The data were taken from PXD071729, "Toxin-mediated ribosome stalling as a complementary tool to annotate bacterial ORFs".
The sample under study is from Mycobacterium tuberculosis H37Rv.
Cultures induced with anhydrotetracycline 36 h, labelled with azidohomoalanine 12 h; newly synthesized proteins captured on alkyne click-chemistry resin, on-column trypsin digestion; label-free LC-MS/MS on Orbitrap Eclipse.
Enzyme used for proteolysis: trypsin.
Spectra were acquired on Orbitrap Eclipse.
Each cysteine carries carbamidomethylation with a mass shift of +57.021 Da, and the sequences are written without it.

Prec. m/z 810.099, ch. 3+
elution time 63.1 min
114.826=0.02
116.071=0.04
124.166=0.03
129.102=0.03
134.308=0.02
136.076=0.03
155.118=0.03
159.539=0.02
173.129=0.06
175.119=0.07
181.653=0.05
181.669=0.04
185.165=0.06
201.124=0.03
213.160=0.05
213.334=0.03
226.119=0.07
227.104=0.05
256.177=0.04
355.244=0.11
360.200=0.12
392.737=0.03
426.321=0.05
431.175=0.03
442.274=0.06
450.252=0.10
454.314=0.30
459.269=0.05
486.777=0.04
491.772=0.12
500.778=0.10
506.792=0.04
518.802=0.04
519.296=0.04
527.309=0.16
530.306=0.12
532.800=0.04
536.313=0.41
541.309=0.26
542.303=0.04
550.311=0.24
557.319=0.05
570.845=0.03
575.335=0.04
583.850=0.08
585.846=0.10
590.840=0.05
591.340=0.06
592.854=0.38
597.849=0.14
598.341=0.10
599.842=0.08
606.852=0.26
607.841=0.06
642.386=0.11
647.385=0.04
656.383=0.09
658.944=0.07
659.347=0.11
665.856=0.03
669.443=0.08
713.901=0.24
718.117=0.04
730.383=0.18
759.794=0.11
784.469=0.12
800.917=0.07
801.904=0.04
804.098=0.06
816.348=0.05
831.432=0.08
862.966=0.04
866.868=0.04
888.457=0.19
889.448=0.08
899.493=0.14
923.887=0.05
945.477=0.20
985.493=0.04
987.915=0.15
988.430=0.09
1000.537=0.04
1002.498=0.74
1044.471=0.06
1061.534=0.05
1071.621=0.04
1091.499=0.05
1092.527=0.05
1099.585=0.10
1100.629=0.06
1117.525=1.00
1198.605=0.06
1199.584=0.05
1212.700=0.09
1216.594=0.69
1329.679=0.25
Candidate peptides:
#1 RVVVSKDDTVIVDGGGTAEAVANR (high)
Monoisotopic mass: 2427.2718 Da | Bond coverage: 20 of 23 | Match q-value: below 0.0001 | Species: Mycobacterium tuberculosis | Measured neutral mass: 2427.275 Da
Assigned peaks:
173.13 internal-TV-CO
175.12 y1+
185.17 internal-VI-CO
201.12 internal-TV
213.16 internal-VI
256.18 b2+
355.24 b3+
360.20 y3+
392.74 b7++
426.32 a4+
431.18 internal-DDTV
450.25 b8++
454.31 b4+
459.27 y4+
491.77 b9-H2O++
500.78 b9++
530.31 y5+
541.31 b10-H2O++
550.31 b10++
597.85 b11-H2O++
598.34 b11-NH3++
606.85 b11++
647.39 b12-H2O++
656.38 b12++
659.35 y6+
669.44 b6+
713.90 b13++
730.38 y7+
784.47 b7+
804.10 precursor-H2O+++
831.43 y8+
888.46 y9+
899.49 b8+
945.48 y10+
1000.54 b9+
1002.50 y11+
1117.53 y12+
1212.70 b11+
1216.59 y13+
1329.68 y14+